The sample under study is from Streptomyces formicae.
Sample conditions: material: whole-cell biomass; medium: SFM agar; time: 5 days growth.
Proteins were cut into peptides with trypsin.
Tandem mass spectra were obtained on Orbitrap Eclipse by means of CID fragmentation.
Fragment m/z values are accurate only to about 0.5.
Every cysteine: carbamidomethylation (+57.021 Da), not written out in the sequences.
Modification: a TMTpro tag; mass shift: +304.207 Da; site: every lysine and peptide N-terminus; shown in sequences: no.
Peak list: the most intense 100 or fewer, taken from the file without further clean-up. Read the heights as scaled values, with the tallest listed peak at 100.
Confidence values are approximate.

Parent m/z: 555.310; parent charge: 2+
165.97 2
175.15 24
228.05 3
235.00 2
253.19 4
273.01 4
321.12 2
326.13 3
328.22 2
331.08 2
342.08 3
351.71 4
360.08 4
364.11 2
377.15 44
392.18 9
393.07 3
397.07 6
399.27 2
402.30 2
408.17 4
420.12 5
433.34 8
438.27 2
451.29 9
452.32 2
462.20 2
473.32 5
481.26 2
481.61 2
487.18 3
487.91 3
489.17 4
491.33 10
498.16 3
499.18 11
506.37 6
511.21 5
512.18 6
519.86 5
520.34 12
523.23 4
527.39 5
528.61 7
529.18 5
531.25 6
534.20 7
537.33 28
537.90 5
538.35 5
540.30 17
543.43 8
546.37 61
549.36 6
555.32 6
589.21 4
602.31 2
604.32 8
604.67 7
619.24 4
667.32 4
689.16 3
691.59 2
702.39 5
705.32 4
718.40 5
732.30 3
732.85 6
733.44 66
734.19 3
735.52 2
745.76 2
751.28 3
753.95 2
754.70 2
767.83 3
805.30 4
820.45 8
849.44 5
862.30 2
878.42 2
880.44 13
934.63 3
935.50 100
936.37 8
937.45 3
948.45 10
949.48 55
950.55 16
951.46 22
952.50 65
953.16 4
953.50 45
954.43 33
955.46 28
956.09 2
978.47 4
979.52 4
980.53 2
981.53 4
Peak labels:
mz,ion
175.15,y1 +R
377.15,y3 +SD
619.24,y5 +LE
718.40,y6 +V
392.18,b1 +S
491.33,b2 +V
604.32,b3 +L
733.44,b4 +E
820.45,b5 +S
935.50,b6 +D
489.17,y4-NH3
602.31,y5-NH3
473.32,b2-H2O
546.37,parent-H2O++
393.07,b1 M+1
936.37,b6 M+1
Call: SVLESDR 0.99
Chemical formula: C40[13C]7H81N11[15N]2O17 | Monoisotopic mass: 1108.6049 Da | Cleavages seen: 6 of 6 | Measured neutral mass: 1108.605 Da | Residues the ladder does not order: none